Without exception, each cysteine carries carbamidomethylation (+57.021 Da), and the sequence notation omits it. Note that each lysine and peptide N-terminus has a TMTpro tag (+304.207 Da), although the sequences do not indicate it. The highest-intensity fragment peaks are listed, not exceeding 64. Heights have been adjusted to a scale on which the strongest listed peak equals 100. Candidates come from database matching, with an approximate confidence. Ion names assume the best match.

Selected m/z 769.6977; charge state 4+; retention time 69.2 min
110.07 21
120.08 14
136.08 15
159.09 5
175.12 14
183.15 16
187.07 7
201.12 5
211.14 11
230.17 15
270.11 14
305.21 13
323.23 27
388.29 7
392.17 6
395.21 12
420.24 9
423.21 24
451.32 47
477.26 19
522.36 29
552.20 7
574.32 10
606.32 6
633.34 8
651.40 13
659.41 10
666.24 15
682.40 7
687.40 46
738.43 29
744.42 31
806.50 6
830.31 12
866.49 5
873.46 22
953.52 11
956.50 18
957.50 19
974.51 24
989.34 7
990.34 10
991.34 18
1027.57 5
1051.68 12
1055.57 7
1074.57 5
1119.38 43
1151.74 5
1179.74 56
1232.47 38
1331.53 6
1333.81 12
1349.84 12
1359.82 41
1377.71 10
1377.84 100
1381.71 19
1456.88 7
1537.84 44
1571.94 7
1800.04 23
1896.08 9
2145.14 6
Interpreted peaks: 305.21 intact tag, 423.21 internal PPPM, 451.32 y1, 477.26 y6++, 522.36 y2, 651.40 y3, 738.43 y4, 866.49 y5, 953.52 y6, 1051.68 b4, 1151.74 a5, 1179.74 b5, 1349.84 a7, 1359.82 b7-H2O, 1377.84 b7, 1456.88 b8-H2O, 1571.94 b9, 1800.04 b11
Candidate sequences: {"KSLNQPTPPPMPILSQSEAK": 0.99}
Monoisotopic mass: 3074.7620 Da | Precursor mass error: -0.1 ppm | Source protein: Microtubule-actin cross-linking factor 1 (Macf1, D3ZHV2) | Location: 5008-5027 | Organism: Rattus norvegicus | Residues the ladder does not order: K1-N4, P6-T7, P10-M11, P12-L14
Apparently also in the isolation window: DGPLGETVLECYNCGCR, charge 3, m/z 768.68; its peaks: 175.12 y1, 392.17 y3, 552.20 y4, 574.32 b3, 666.24 y5, 687.40 b4, 744.42 b5, 873.46 b6, 974.51 b7, 989.34 y7

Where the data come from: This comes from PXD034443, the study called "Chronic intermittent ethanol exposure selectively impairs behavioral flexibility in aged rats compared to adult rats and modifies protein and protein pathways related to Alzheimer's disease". Derived from Rattus norvegicus. Digestion of the proteins employed trypsin. Recorded on Q Exactive HF.